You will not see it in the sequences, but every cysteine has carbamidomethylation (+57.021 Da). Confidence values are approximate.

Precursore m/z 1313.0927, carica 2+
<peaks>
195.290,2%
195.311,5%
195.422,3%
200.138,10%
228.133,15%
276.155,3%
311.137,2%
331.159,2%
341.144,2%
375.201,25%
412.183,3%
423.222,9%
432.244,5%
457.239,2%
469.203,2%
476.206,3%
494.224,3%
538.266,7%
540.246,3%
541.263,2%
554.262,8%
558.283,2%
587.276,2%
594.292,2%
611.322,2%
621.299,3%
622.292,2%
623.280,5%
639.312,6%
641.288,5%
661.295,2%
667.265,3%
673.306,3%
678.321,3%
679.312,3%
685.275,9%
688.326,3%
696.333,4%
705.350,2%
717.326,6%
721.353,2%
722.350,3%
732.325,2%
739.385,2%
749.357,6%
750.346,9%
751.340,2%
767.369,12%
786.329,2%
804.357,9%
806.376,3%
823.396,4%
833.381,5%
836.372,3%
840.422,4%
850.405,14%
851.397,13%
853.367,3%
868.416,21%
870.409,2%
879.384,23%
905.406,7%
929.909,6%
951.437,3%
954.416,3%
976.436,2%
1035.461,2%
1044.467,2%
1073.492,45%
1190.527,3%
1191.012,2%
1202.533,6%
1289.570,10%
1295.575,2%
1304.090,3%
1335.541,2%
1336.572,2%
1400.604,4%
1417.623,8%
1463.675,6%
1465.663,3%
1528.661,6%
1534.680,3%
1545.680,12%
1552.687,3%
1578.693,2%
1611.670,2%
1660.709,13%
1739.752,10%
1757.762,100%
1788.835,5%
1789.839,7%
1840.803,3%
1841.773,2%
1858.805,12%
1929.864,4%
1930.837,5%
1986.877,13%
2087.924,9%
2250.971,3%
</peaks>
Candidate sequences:
* NIFYTGATPN[Deamidated]QQSEPATSYMFEK (prob. 0.98)
PTMs: deamidation on N10
Chemical formula: C117H169N27O40S
Theoretical neutral mass: 2624.1741 Da
Precursor mass error: -1.2 ppm
Backbone bonds with an ion: 20 of 22
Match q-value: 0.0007
Measured neutral mass: 2624.171 Da
Order taken from the database: N1-I2, E22-K23
Matched peaks:
y15	1757.762
y9	1073.492
b3	375.201
y15^2+	879.384
b8	868.416
b2	228.133
b8-H2O	850.405
y18	1986.877
b8-NH3	851.397
y14	1660.709
y13	1545.680
b7	767.369
y16	1858.805
y15-H2O	1739.752
a2	200.138
y11	1289.570
y19	2087.924
b7-NH3	750.346
int PN[Deamidated]QQSE	685.275
y3	423.222
y6	804.357
y4	554.262
y12	1417.623
b4	538.266
y7	905.406
b5	639.312
y16^2+	929.909
b7-H2O	749.357
y10	1202.533
y5	717.326
y13-NH3	1528.661
a8	840.422
b6	696.333
y12-NH3	1400.604
b6-NH3	679.312
y2	276.155
precursor-H2O^2+	1304.090
int FYT	412.183
b14-H2O	1534.680
b5-H2O	621.299
b6-H2O	678.321
b14	1552.687
y20	2250.971
y16-H2O	1840.803
y19^2+	1044.467
int FY	311.137
int FYTG	469.203
y16-NH3	1841.773
int TGAT	331.159
y8	976.436
int PN[Deamidated]Q	341.144
y21-NH3^2+	1191.012
y19-H2O^2+	1035.461

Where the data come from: The sample: organism: Synechococcus; treatment: cyanophage infection. Digestion protease: trypsin. Acquired on Q Exactive with HCD.